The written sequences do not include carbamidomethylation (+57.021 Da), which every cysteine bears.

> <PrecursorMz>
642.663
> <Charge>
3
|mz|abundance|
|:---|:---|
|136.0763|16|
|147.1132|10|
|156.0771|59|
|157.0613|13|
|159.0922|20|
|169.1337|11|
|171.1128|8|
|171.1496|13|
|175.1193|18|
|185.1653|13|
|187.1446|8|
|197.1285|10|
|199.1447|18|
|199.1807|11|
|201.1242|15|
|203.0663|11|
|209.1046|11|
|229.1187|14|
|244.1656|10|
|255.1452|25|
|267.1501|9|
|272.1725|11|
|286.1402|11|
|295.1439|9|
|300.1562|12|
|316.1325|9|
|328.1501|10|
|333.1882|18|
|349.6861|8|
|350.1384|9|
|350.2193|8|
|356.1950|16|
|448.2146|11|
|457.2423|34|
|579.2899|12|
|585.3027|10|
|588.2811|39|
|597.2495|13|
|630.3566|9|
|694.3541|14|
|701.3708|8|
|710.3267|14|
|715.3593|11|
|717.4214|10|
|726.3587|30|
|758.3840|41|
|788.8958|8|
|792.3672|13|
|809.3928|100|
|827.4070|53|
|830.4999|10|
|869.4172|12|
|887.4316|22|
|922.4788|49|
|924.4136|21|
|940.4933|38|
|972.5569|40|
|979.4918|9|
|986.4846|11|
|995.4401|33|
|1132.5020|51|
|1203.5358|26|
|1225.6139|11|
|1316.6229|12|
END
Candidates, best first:
1) VIHDNFTIVEGLMTTVH, 99%
Elemental formula: C86H136N22O26S
Matched intensity: 53%
Backbone bonds with an ion: 13 of 16
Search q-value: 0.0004
Protein's organism: Sordaria macrospora
Measured neutral mass: 1924.967 Da
Explained peaks: 156.0771 = y1, 255.1452 = y2, 356.1950 = y3, 457.2423 = y4, 588.2811 = y5, 701.3708 = y6, 758.3840 = y7, 887.4316 = y8, 986.4846 = y9, 788.8958 = y14++, 350.2193 = b3, 579.2899 = b5, 726.3587 = b6, 827.4070 = b7, 940.4933 = b8, 1225.6139 = b11, 869.4172 = y8-H2O, 809.3928 = b7-H2O, 922.4788 = b8-H2O, 185.1653 = a2, 171.1128 = internal GL, 201.1242 = internal TV, 229.1187 = internal VE, 286.1402 = internal VEG, 300.1562 = internal EGL

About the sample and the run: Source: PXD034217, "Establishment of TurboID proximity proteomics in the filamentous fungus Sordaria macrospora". Sample: Sordaria macrospora. Sample conditions: material: mycelium; medium: Sordaria Westergaard's medium with 50 nM biotin and 40 mg/L arginine; time: 4 days growth; treatment: biotin boost 10 µM, 30 min; extract: biotin affinity purification (Strep-Tactin). enzyme=trypsin. Measurements were performed with Q Exactive HF as the instrument. Processing: isotope clusters collapsed and converted to charge 1; other peaks left as measured.